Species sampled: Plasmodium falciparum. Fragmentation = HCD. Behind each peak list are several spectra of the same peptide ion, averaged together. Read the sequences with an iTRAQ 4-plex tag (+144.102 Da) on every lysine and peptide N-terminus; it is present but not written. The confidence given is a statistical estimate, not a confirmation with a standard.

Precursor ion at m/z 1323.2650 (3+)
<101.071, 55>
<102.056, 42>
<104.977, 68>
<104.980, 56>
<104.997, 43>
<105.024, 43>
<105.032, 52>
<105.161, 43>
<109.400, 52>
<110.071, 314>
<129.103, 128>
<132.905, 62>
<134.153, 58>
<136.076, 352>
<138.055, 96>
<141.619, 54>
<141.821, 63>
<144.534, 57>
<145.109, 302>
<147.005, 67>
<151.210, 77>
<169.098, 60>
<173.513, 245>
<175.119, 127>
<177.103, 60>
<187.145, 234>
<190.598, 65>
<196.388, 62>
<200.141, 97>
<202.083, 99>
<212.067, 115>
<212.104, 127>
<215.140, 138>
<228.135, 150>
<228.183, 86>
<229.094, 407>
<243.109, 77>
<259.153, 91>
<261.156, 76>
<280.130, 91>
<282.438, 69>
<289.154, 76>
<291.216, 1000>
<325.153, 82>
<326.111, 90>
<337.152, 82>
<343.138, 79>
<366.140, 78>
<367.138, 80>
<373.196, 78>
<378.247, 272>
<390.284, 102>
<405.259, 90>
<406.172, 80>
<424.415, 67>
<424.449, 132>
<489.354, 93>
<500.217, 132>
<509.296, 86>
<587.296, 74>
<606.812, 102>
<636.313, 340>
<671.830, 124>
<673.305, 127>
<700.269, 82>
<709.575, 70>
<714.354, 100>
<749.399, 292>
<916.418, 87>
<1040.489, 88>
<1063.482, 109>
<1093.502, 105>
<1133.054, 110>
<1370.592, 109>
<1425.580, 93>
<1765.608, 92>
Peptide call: TEFNLVNNHEINTDQNDNNQVYDNQNNDESK, uncertain
Peak labels: y1 291.216, y2 378.247, y10 1370.592, b4 636.313, b5 749.399, b10++ 671.830, b17-NH3++ 1063.482, imm Q 101.071, imm E 102.056, imm H 110.071, imm Y 136.076, cleaved tag 145.109